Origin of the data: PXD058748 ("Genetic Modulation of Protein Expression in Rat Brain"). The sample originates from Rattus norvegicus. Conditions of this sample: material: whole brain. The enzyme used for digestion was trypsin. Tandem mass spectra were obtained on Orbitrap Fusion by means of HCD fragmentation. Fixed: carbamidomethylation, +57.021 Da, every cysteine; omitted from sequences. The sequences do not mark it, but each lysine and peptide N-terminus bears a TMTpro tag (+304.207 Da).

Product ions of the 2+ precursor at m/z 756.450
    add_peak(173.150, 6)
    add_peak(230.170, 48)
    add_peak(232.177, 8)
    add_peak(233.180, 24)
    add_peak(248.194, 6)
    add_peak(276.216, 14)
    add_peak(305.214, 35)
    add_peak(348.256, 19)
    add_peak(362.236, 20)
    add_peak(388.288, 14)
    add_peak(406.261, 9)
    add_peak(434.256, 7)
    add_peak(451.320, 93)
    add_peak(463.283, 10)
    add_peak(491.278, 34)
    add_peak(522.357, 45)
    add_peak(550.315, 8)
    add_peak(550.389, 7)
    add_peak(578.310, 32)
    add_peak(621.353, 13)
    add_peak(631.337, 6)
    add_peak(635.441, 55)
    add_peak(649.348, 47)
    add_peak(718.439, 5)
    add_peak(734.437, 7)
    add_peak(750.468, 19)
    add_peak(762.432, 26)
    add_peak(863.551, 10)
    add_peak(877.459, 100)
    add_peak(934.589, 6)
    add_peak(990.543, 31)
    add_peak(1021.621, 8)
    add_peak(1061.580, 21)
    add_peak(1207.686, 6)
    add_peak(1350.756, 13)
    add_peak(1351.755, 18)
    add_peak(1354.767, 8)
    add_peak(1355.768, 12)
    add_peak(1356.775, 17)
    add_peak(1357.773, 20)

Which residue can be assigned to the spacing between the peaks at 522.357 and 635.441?
A gap of 113.084 fits leucine or isoleucine (L/I), residue mass 113.084.

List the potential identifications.
GESALDLAK (confidence 0.99)

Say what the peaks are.
451.32 [y(1)]; 522.36 [y(2)]; 635.44 [y(3)]; 750.47 [y(4)]; 863.55 [y(5)]; 934.59 [y(6)]; 1021.62 [y(7)]; 362.24 [b(1)]; 491.28 [b(2)]; 578.31 [b(3)]; 649.35 [b(4)]; 762.43 [b(5)]; 877.46 [b(6)]; 990.54 [b(7)]; 1061.58 [b(8)]; 631.34 [b(4)-H2O]; 463.28 [a(2)]; 550.32 [a(3)]; 621.35 [a(4)]; 734.44 [a(5)]; 305.21 [whole tag]

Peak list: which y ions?
y1, y2, y3, y4, y5, y6 and y7.